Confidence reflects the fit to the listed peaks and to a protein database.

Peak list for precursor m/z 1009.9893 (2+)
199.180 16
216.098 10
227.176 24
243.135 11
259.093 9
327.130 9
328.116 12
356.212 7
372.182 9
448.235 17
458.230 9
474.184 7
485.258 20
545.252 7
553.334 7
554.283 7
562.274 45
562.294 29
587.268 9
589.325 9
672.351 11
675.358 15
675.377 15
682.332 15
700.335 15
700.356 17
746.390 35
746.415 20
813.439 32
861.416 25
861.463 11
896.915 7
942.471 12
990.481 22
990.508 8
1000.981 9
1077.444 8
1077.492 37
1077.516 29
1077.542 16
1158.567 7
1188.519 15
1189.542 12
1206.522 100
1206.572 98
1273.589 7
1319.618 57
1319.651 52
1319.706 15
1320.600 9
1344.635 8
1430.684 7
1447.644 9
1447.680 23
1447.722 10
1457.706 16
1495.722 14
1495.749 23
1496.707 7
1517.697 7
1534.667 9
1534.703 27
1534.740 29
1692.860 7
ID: LLEESQIESEDAINC[Carbamidomethyl]LR
Certainty: 99%
Modified residues: carbamidomethylation on C15 | Formula: C83H139N23O33S | Precursor mass error: +0.7 ppm | Bond coverage: 13 of 16 | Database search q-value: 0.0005 | Precursor neutral mass: 2017.964 Da | Residues whose order the peaks leave open: C15-R17
Peaks accounted for:
* 199.180 = a2+
* 216.098 = internal SQ
* 227.176 = b2+
* 243.135 = internal LE
* 259.093 = internal EE
* 356.212 = b3+
* 448.235 = y3+
* 474.184 = internal EESQ
* 485.258 = b4+
* 545.252 = y4-NH3+
* 554.283 = b5-H2O+
* 562.274 = y4+
* 672.351 = a6+
* 675.358 = y5+
* 682.332 = b6-H2O+
* 700.356 = b6+
* 746.390 = y6+
* 813.439 = b7+
* 861.416 = y7+
* 896.915 = y15++
* 942.471 = b8+
* 990.481 = y8+
* 1000.981 = p-H2O++
* 1077.492 = y9+
* 1158.567 = b10+
* 1188.519 = y10-H2O+
* 1206.522 = y10+
* 1273.589 = b11+
* 1319.618 = y11+
* 1344.635 = b12+
* 1430.684 = y12-NH3+
* 1447.680 = y12+
* 1457.706 = b13+
* 1517.697 = y13-NH3+
* 1534.703 = y13+

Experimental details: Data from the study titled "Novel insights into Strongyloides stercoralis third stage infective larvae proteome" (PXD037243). The sample is from Strongyloides stercoralis. The sample: material: infective third-stage larvae (iL3); time: 3 days agar plate culture; extract: RapiGest SF in TEAB lysate, tryptic digest. Proteins were subjected to digestion with trypsin. Measurements were performed with TripleTOF 5600 as the instrument.